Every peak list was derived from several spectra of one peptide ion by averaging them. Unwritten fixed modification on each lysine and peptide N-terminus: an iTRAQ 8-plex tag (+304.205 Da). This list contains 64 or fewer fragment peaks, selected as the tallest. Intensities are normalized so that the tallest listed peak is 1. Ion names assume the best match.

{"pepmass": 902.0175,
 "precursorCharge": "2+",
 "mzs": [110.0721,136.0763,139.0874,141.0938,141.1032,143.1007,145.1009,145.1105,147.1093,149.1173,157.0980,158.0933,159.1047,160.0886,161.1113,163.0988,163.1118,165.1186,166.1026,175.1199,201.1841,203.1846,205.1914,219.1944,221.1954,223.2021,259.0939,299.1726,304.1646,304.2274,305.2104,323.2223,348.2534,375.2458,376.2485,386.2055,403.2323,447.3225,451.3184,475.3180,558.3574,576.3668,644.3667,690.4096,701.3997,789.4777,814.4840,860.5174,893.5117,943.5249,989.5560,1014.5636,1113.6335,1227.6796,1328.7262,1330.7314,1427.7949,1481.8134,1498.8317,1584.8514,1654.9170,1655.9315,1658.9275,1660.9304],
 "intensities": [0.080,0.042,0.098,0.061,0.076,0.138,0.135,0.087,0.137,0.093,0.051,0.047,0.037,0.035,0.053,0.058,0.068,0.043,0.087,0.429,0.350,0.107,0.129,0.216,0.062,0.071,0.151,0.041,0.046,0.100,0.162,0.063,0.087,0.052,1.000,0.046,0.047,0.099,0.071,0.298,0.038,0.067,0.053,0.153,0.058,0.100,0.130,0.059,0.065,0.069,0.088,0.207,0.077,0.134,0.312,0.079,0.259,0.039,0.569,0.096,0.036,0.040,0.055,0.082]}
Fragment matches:
158.0933  y1-NH3
175.1199  y1
299.1726  int(LNA)
304.1646  y2
305.2104  intact tag
348.2534  a1
376.2485  b1
386.2055  y3-NH3
403.2323  y3
447.3225  a2
475.3180  b2
558.3574  b3-H2O
576.3668  b3
690.4096  b4
701.3997  y6
789.4777  b5
814.4840  y7
860.5174  b6
893.5117  prec-NH3^2
943.5249  y8
989.5560  b7
1014.5636  y9
1113.6335  y10
1227.6796  y11
1328.7262  y12
1427.7949  y13
Best match: AVTNVAELNALVER 99%
Bond coverage: 11 of 13
Species: Escherichia coli

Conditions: The sample is from Escherichia coli. The peptide ions were fragmented by HCD.